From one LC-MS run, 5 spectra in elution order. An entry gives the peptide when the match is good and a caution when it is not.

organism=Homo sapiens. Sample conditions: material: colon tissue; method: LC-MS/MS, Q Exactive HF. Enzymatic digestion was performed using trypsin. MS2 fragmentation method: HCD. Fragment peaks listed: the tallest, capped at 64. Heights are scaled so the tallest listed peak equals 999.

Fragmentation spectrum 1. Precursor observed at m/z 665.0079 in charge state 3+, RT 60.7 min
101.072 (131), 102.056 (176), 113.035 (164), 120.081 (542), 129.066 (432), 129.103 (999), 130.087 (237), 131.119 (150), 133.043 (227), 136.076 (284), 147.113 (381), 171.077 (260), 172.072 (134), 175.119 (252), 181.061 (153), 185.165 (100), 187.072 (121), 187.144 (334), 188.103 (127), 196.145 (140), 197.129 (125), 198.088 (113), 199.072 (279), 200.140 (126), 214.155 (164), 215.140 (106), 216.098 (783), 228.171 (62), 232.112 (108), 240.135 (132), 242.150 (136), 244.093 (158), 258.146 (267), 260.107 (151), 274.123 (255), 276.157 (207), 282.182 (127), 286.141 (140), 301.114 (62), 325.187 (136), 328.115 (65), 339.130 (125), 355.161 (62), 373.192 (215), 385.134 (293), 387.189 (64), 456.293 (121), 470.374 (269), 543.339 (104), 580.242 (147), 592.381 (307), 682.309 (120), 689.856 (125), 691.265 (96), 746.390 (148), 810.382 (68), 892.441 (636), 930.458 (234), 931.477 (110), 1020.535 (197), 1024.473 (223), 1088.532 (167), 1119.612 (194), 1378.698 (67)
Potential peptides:
#1 TNEGVLC[Carbamidomethyl]VVKPLNYEEK via the M+1 peak (90%)
Modified residues: carbamidomethylation on C7
Monoisotopic mass: 1991.0034 Da
Taxon: Homo sapiens
Order not fixed by the main ion series: T1-N2, E3-V5, C7-V8, P11-L12, N13-E15
Fragment ions:
101.072 131 ?
102.056 176 imm E
113.035 164 ?
120.081 542 ?
129.066 432 ?
129.103 999 y1-H2O
130.087 237 y1-NH3
131.119 150 ?
133.043 227 imm C(cam)
136.076 284 imm Y
147.113 381 y1
171.077 260 ?
172.072 134 ?
175.119 252 ?
181.061 153 ?
185.165 100 ?
187.072 121 ?
187.144 334 ?
188.103 127 a2
196.145 140 ?
197.129 125 ?
198.088 113 b2-H2O
199.072 279 b2-NH3
200.140 126 ?
214.155 164 ?
215.140 106 ?
216.098 783 b2
228.171 62 ?
232.112 108 ?
240.135 132 ?
242.150 136 ?
244.093 158 ?
258.146 267 y2-H2O
260.107 151 ?
274.123 255 ?
276.157 207 y2
282.182 127 ?
286.141 140 int(EGV)
301.114 62 int(NEG)
325.187 136 int(PLN)
328.115 65 b3-NH3
339.130 125 ?
355.161 62 ?
373.192 215 int(VLC[Carbamidomethyl])
385.134 293 b4-NH3
387.189 64 y3-H2O
456.293 121 ?
470.374 269 ?
543.339 104 ?
580.242 147 ?
592.381 307 ?
682.309 120 y5
689.856 125 y11(2+)
691.265 96 ?
746.390 148 y12(2+)
810.382 68 ?
892.441 636 y7
930.458 234 ?
931.477 110 ?
1020.535 197 y8
1024.473 223 ?
1088.532 167 ?
1119.612 194 y9
1378.698 67 y11

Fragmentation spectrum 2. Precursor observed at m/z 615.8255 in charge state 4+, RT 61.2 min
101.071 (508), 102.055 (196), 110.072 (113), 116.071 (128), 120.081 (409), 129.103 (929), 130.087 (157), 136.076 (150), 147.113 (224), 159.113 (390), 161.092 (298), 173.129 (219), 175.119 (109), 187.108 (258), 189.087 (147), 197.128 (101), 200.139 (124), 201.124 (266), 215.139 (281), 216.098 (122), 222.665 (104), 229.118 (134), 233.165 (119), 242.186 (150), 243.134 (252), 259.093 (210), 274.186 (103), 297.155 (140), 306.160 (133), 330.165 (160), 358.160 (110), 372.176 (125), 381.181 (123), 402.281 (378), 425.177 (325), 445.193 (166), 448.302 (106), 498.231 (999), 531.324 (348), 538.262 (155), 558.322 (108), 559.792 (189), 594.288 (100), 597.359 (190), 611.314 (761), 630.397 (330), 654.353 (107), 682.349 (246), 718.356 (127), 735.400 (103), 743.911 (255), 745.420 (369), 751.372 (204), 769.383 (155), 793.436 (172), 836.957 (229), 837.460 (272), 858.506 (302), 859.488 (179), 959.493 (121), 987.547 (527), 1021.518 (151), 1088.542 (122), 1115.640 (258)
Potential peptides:
#1 [Acetyl]-M[Oxidation]VNSNLASVEELKEIDVEVRK (90%)
Modified residues: acetylation on the N-terminus and oxidation on M1
Monoisotopic mass: 2459.2578 Da
Taxon: Homo sapiens
Order not fixed by the main ion series: M1-A7, E10-L12, V19-R20
Fragment ions:
101.071 508 ?
102.055 196 imm E
110.072 113 ?
116.071 128 ?
120.081 409 ?
129.103 929 y1-H2O
130.087 157 y1-NH3
136.076 150 ?
147.113 224 y1
159.113 390 ?
161.092 298 ?
173.129 219 ?
175.119 109 ?
187.108 258 ?
189.087 147 ?
197.128 101 ?
200.139 124 ?
201.124 266 ?
215.139 281 ?
216.098 122 ?
222.665 104 ?
229.118 134 ?
233.165 119 ?
242.186 150 ?
243.134 252 ?
259.093 210 ?
274.186 103 ?
297.155 140 ?
306.160 133 ?
330.165 160 ?
358.160 110 int(VEE)
372.176 125 int(EEL)
381.181 123 ?
402.281 378 y3
425.177 325 ?
445.193 166 int(SVEE)
448.302 106 ?
498.231 999 ?
531.324 348 y4
538.262 155 ?
558.322 108 y9(2+)
559.792 189 ?
594.288 100 ?
597.359 190 ?
611.314 761 parent-H2O(4+)
630.397 330 y5
654.353 107 ?
682.349 246 ?
718.356 127 ?
735.400 103 y12-NH3(2+)
743.911 255 y12(2+)
745.420 369 y6
751.372 204 ?
769.383 155 ?
793.436 172 y13(2+)
836.957 229 y14(2+)
837.460 272 y14(2+)+i
858.506 302 y7
859.488 179 ?
959.493 121 ?
987.547 527 y8
1021.518 151 ?
1088.542 122 ?
1115.640 258 y9

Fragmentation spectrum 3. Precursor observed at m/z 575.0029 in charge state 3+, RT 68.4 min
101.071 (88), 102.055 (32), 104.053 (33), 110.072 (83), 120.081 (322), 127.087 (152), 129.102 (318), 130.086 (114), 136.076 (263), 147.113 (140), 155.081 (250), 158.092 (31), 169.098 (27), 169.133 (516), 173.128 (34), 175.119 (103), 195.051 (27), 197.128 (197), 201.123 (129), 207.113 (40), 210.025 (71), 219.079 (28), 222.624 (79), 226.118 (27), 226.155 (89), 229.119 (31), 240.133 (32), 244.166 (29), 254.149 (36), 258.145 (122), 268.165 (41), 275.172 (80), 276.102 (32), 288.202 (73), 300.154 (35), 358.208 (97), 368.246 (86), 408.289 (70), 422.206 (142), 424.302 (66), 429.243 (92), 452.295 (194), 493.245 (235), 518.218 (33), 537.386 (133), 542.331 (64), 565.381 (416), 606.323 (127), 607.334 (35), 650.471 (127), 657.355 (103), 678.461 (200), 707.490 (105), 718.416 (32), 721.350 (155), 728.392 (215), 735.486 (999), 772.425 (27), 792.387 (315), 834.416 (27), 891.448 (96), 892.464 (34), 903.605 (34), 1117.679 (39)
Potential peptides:
#1 RPVVILGPVADIAM[Oxidation]QK (99%)
Modified residues: oxidation on M14
Monoisotopic mass: 1721.9862 Da
Taxon: Homo sapiens
Order not fixed by the main ion series: R1-V4
Fragment ions:
101.071 88 imm Q
102.055 32 ?
104.053 33 imm M
110.072 83 ?
120.081 322 ?
127.087 152 int(GP-CO)
129.102 318 y1-H2O
130.086 114 y1-NH3
136.076 263 ?
147.113 140 y1
155.081 250 int(GP)
158.092 31 ?
169.098 27 ?
169.133 516 int(PV-CO)
173.128 34 ?
175.119 103 ?
195.051 27 ?
197.128 197 int(PV)
201.123 129 int(DI-CO)
207.113 40 ?
210.025 71 ?
219.079 28 int(AM[Oxidation])
222.624 79 ?
226.118 27 ?
226.155 89 ?
229.119 31 int(DI)
240.133 32 ?
244.166 29 ?
254.149 36 int(GPV)
258.145 122 y2-NH3
268.165 41 int(LGP)
275.172 80 y2
276.102 32 int(M[Oxidation]Q)
288.202 73 ?
300.154 35 int(ADI)
358.208 97 y3-CH4SO
368.246 86 b7(2+)
408.289 70 ?
422.206 142 y3
424.302 66 a4
429.243 92 y4-CH4SO
452.295 194 b4
493.245 235 y4
518.218 33 ?
537.386 133 a5
542.331 64 y5-CH4SO
565.381 416 b5
606.323 127 y5
607.334 35 ?
650.471 127 a6
657.355 103 y6-CH4SO
678.461 200 b6
707.490 105 a7
718.416 32 ?
721.350 155 y6
728.392 215 y7-CH4SO
735.486 999 b7
772.425 27 ?
792.387 315 y7
834.416 27 ?
891.448 96 y8
892.464 34 ?
903.605 34 ?
1117.679 39 b11

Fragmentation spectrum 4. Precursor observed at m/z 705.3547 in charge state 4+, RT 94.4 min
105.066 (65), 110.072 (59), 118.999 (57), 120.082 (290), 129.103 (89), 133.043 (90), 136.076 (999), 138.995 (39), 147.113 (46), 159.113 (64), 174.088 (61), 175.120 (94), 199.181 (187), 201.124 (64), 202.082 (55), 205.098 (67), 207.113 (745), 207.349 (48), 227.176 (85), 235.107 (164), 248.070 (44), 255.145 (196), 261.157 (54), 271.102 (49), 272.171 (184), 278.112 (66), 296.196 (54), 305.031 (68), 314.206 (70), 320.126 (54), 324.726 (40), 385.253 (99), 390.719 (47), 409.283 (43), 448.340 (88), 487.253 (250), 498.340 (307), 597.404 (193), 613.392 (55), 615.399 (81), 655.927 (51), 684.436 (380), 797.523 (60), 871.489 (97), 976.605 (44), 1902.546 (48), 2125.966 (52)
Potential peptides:
#1 AYN[Deamidated]SC[Carbamidomethyl]YSAGVFHLHQGDILSVIIPR (55%)
#2 AYNSC[Carbamidomethyl]YSAGVFHLHQ[Deamidated]GDILSVIIPR (35%)
Taxon: Homo sapiens
Fragment ions, taking the likeliest candidate:
105.066 65 ?
110.072 59 imm H
118.999 57 ?
120.082 290 imm F
129.103 89 ?
133.043 90 imm C(cam)
136.076 999 imm Y
138.995 39 ?
147.113 46 ?
159.113 64 ?
174.088 61 ?
175.120 94 y1
199.181 187 int(IL-CO)
201.124 64 int(LS)
202.082 55 ?
205.098 67 ?
207.113 745 a2
207.349 48 ?
227.176 85 int(IL)
235.107 164 b2
248.070 44 int(SC[Carbamidomethyl])
255.145 196 y2-NH3
261.157 54 ?
271.102 49 ?
272.171 184 y2
278.112 66 ?
296.196 54 int(ILS-H2O)
305.031 68 ?
314.206 70 int(ILS)
320.126 54 ?
324.726 40 ?
385.253 99 y3
390.719 47 ?
409.283 43 ?
448.340 88 ?
487.253 250 ?
498.340 307 y4
597.404 193 y5
613.392 55 ?
615.399 81 ?
655.927 51 ?
684.436 380 y6
797.523 60 y7
871.489 97 ?
976.605 44 ?
1902.546 48 ?
2125.966 52 ?

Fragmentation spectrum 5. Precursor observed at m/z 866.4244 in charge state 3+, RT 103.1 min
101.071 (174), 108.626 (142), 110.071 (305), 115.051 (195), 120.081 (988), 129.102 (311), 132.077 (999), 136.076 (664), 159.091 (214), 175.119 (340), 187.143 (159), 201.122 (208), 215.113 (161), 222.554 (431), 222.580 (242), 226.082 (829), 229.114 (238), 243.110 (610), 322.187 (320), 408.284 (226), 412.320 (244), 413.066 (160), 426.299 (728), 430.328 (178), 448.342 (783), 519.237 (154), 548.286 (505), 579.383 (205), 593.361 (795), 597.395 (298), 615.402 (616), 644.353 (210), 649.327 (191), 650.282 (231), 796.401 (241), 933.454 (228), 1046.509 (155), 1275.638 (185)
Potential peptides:
#1 NQGGTC[Carbamidomethyl]YLNSLLQTLHFTPEFR via the M+1 peak (80%)
#2 NQGGTC[Carbamidomethyl]YLN[Deamidated]SLLQTLHFTPEFR (5%)
Taxon: Homo sapiens
Fragment ions, taking the likeliest candidate:
101.071 174 imm Q
108.626 142 ?
110.071 305 imm H
115.051 195 int(GG)
120.081 988 imm F
129.102 311 ?
132.077 999 ?
136.076 664 imm Y
159.091 214 ?
175.119 340 y1
187.143 159 ?
201.122 208 int(SL)
215.113 161 a2
222.554 431 ?
222.580 242 ?
226.082 829 b2-NH3
229.114 238 ?
243.110 610 b2
322.187 320 y2
408.284 226 ?
412.320 244 ?
413.066 160 ?
426.299 728 ?
430.328 178 ?
448.342 783 ?
519.237 154 ?
548.286 505 y4
579.383 205 ?
593.361 795 ?
597.395 298 ?
615.402 616 ?
644.353 210 ?
649.327 191 y5
650.282 231 ?
796.401 241 y6
933.454 228 y7
1046.509 155 ?
1275.638 185 y10